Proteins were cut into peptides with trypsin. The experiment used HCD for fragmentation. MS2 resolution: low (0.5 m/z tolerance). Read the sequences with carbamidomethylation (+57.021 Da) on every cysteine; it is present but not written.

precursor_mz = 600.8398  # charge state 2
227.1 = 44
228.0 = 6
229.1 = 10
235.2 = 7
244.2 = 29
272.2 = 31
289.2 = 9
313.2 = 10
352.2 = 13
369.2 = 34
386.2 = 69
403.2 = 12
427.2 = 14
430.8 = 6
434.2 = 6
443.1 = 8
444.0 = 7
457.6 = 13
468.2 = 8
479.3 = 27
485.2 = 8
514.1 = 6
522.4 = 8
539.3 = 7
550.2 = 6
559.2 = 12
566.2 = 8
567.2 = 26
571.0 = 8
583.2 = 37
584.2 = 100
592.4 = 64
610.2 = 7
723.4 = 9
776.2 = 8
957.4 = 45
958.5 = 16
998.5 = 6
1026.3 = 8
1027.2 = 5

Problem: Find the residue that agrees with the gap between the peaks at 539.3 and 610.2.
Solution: They sit 70.9 apart, and that matches alanine (A) (residue mass 71.0).

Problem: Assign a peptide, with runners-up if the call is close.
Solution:
  SRPHIANHLR [99%]

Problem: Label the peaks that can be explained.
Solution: 539.3 [y4+] | 610.2 [y5+] | 723.4 [y6+] | 430.8 [y7++] | 957.4 [y8+] | 479.3 [y8++] | 244.2 [b2+] | 776.2 [b7+] | 457.6 [b8++] | 522.4 [y4-NH3+] | 227.1 [b2-NH3+] | 313.2 [a3+] | 998.5 [a9+] | 958.5 [y8+ 13C]

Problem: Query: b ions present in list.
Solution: b2, b7 and b8.